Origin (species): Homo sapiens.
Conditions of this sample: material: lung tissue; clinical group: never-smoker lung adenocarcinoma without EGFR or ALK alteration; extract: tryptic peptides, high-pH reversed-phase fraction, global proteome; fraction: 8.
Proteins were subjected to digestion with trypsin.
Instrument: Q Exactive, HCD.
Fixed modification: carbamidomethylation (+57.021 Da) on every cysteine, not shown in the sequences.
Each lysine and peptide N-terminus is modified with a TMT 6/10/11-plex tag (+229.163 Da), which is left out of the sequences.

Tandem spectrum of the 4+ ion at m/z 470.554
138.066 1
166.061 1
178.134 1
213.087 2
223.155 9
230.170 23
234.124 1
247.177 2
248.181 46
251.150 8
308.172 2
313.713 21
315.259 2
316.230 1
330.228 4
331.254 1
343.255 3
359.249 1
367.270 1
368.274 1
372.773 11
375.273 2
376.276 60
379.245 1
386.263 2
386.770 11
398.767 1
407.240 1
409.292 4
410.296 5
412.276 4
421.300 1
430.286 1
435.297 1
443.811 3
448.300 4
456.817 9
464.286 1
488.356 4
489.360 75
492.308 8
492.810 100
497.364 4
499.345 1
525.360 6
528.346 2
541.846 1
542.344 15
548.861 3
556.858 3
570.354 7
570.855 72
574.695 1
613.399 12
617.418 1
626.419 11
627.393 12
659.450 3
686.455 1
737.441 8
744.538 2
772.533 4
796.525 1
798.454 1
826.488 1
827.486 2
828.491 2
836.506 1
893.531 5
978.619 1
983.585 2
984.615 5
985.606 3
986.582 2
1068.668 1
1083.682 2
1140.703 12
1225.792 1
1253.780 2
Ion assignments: none made
ID: no peptide assigned
Neutral mass: 1878.187 Da